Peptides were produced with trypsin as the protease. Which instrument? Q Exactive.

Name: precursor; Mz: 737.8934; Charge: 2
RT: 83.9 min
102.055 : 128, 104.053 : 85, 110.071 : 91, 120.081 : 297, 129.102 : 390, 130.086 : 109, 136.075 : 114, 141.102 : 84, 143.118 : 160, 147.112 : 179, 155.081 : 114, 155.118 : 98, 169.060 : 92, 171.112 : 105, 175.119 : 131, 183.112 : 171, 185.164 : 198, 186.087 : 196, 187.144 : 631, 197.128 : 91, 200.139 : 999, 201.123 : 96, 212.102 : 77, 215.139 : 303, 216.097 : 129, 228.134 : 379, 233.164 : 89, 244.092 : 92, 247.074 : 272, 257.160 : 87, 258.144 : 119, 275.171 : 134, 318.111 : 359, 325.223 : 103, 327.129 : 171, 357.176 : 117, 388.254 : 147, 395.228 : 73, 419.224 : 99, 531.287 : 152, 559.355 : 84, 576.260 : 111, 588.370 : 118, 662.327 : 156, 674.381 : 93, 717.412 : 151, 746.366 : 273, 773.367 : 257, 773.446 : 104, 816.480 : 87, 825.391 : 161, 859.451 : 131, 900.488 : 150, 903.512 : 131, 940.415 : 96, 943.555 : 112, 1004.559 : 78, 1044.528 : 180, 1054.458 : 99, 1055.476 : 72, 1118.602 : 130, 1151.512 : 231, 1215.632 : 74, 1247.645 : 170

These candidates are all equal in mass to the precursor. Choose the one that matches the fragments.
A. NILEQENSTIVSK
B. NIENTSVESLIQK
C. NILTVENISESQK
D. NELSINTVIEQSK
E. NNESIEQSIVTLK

B fits best. Looking at matched b and y ions, we get 3 for A, 12 for B, 4 for C, 4 for D and 1 for E.

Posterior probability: 0.99
Labelled peaks: 102.055 E immonium, 129.102 y1-18, 130.086 y1-17, 147.112 y1, 200.139 a2, 228.134 b2, 257.160 y2-18, 258.144 y2-17, 275.171 y2, 357.176 b3, 388.254 y3, 588.370 y5, 717.412 y6, 816.480 y7, 903.512 y8, 1004.559 y9, 1118.602 y10, 1247.645 y11